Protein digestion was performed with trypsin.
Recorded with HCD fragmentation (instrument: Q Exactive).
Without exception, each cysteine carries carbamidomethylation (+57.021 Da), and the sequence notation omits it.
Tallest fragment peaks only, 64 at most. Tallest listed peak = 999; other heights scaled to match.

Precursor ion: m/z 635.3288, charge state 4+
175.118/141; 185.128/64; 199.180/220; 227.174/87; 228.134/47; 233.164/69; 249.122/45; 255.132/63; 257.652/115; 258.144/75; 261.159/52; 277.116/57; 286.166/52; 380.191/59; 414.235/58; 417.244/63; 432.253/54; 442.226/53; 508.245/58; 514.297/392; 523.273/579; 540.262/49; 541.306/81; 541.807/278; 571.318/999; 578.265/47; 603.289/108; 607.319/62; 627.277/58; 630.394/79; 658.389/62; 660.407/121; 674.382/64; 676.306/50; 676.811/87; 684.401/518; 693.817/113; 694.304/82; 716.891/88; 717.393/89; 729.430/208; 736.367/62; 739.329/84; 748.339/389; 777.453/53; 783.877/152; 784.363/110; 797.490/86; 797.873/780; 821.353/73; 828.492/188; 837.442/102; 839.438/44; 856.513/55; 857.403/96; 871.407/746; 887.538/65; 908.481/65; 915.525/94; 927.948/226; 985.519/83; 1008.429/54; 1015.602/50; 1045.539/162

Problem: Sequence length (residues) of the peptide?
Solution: It has 22 residues.

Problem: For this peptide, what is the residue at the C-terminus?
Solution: Arginine (R)

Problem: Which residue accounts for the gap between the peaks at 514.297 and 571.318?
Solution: The residue matching the gap of 57.021 is glycine (G), residue mass 57.021.

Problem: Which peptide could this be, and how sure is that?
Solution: IEHQVEEDRSQSGVFLIGPLER
Estimated probability: 99%
Other possibilities: none in contention

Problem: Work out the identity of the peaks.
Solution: 175.118 is y1, 199.180 is internal LI-CO, 227.174 is internal LI, 228.134 is internal QV, 233.164 is internal FL-CO, 257.652 is y4 2+, 261.159 is internal FL, 286.166 is y5 2+, 380.191 is b3, 417.244 is y3, 508.245 is b4, 514.297 is y4, 571.318 is y5, 607.319 is b5, 676.306 is b11 2+, 684.401 is y6, 736.367 is b6, 739.329 is b13-H2O 2+, 748.339 is b13 2+, 797.490 is y7, 797.873 is b14 2+, 837.442 is y15 2+, 871.407 is b15 2+, 927.948 is b16 2+

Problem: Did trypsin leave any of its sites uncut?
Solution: 1 missed: after R9.

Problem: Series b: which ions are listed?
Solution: b3, b4, b5, b6, b11, b13, b14, b15 and b16.